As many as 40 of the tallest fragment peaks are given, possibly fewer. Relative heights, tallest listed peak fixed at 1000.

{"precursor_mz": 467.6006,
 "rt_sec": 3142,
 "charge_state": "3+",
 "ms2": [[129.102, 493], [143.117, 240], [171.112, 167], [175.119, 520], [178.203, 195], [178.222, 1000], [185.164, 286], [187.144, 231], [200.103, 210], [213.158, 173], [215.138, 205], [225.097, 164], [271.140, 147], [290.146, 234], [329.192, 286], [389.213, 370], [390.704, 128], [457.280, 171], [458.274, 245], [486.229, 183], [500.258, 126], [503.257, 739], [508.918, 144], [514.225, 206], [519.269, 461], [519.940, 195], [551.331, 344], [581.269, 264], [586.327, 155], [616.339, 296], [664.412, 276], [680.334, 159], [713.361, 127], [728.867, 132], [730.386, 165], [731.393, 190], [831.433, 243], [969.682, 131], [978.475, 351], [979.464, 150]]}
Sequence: LTK[GG]LTNLNVDR (0.99)
PTMs: a diglycine remnant of ubiquitin on K3 | Formula: C59H105N19O20 | Monoisotopic mass: 1399.7783 Da | Matched intensity: 33% | Cleavages seen: 9 of 10 | Protein: Protein scribble homolog (SCRIB, Q14160) | Species: Homo sapiens | Order taken from the database: L1-T2
Annotated peaks: y1+ at 175.119; a2+ at 187.144; b2+ at 215.138; y2+ at 290.146; y3+ at 389.213; b3+ at 457.280; y4-NH3+ at 486.229; y4+ at 503.257; y5+ at 616.339; y6-NH3+ at 713.361; y6+ at 730.386; y7+ at 831.433

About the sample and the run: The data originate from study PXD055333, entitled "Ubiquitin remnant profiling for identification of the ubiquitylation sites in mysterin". The sample derives from Homo sapiens. Sample conditions: strain: HEK293T; material: cells; genotype: mysterin RZ finger mutant (H4509A) overexpression; extract: K-ε-GG ubiquitin remnant peptide enrichment. Proteolysis was carried out with trypsin. Spectra from Orbitrap Fusion Lumos, fragmentation method HCD.